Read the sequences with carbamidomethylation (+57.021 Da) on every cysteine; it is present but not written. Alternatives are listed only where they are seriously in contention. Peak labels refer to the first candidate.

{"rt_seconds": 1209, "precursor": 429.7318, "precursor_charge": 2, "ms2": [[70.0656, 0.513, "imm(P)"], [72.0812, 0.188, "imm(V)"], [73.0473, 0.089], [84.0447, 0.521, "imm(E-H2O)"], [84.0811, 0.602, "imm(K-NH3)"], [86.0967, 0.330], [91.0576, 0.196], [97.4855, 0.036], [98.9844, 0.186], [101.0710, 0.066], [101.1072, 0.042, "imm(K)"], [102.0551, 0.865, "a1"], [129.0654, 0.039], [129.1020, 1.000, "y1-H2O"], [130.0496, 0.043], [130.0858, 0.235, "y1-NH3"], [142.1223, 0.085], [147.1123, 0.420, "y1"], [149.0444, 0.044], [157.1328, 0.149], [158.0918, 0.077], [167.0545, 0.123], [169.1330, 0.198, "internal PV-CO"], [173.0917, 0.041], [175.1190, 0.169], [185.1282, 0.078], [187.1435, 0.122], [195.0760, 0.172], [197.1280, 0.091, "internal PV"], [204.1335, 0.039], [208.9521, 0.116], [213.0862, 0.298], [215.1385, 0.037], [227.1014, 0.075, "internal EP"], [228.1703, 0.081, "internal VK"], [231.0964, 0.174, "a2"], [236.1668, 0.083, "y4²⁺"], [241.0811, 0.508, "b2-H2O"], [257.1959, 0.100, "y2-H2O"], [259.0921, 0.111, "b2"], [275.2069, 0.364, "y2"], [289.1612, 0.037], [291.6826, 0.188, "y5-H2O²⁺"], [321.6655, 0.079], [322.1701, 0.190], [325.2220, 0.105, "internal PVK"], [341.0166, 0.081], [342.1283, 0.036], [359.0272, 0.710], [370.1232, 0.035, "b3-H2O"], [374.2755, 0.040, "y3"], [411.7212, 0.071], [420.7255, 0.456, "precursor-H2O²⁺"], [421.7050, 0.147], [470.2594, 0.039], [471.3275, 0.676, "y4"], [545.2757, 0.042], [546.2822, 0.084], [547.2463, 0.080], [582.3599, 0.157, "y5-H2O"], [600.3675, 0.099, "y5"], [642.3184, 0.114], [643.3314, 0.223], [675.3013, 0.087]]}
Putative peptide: EEEPVKK
Match probability: 0.99
Modifications: none
Theoretical neutral mass: 857.4494 Da
Cleavages seen: 5 of 6
Measured neutral mass: 857.449 Da
Order not shown by the fragments: none

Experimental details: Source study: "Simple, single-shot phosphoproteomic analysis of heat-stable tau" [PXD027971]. The study covers Macaca mulatta and Rattus norvegicus. The sample: material: dorsolateral prefrontal cortex; time: 28.6 years of age; age group: aged; extract: heat-stable fraction, total lysate (unenriched). Protease used: trypsin. Source instrument: Q Exactive.